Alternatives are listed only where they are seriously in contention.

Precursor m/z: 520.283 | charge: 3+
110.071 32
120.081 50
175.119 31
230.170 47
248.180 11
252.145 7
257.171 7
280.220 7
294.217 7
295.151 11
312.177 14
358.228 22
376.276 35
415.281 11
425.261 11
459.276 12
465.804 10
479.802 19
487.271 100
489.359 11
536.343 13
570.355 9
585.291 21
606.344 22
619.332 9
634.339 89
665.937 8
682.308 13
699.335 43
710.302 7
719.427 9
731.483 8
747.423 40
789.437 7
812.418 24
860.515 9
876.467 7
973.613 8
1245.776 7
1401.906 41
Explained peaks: 175.119 (y1+ +R) | 312.177 (y2+ +H) | 425.261 (y3+ +L) | 585.291 (y4+ +C(cam)) | 699.335 (y5+ +N) | 812.418 (y6+ +L) | 358.228 (b1+ +(tmt)-Q) | 487.271 (b2+ +E) | 634.339 (b3+ +F) | 747.423 (b4+ +L) | 860.515 (b5+ +L) | 295.151 (y2-NH3+) | 682.308 (y5-NH3+) | 459.276 (a2+) | 606.344 (a3+) | 719.427 (a4+) | 110.071 (immonium H) | 120.081 (immonium F) | 230.170 (intact tag)
Shortlist:
#1 (tmt)-QEFLLNC(cam)LHR - firm, 99%
Chemical formula: C66[13C]4H112N19[15N]O18S | Calculated monoisotopic mass: 1557.8289 Da | Intensity explained: 71% | Cleavages seen: 9 of 9 | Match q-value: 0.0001 | Species: Homo sapiens

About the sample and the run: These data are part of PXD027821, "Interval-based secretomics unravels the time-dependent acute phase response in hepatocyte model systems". Sample species: Homo sapiens. Sample details: material: secretome (cell culture supernatant). Digestion enzyme: trypsin. Instrument = Q Exactive.